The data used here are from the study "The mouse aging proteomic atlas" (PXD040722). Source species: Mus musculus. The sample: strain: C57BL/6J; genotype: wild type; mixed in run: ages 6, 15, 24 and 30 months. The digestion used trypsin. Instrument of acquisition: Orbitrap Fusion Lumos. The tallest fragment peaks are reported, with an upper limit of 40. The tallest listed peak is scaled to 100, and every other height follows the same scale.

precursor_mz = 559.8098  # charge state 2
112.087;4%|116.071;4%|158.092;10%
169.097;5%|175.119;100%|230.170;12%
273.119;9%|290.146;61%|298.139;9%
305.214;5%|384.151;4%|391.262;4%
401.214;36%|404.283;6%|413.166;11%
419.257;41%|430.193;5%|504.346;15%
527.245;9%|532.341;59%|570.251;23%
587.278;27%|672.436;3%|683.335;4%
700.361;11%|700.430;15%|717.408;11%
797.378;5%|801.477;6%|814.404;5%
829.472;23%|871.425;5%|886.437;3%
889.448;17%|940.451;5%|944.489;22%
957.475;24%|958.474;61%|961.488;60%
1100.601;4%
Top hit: (+304.21)-NLPAEDR
Estimated probability: 99%
Formula: C41[13C]7H80N12[15N]2O16
Precursor mass error: -0.2 ppm
Intensity explained: 60%
Protein match: PALM2-AKAP2 fusion protein (Pakap, O54931)
Organism: Mus musculus
Neutral mass: 1117.605 Da
Peak identities:
- 175.119: y1+
- 290.146: y2+
- 587.278: y5+
- 700.361: y6+
- 419.257: b1+
- 532.341: b2+
- 700.430: b4+
- 829.472: b5+
- 158.092: y1-NH3+
- 273.119: y2-NH3+
- 570.251: y5-NH3+
- 683.335: y6-NH3+
- 391.262: a1+
- 504.346: a2+
- 672.436: a4+
- 801.477: a5+
- 169.097: internal PA
- 298.139: internal PAE
- 413.166: internal PAED
- 112.087: imm(R-NH3)
- 305.214: cleaved tag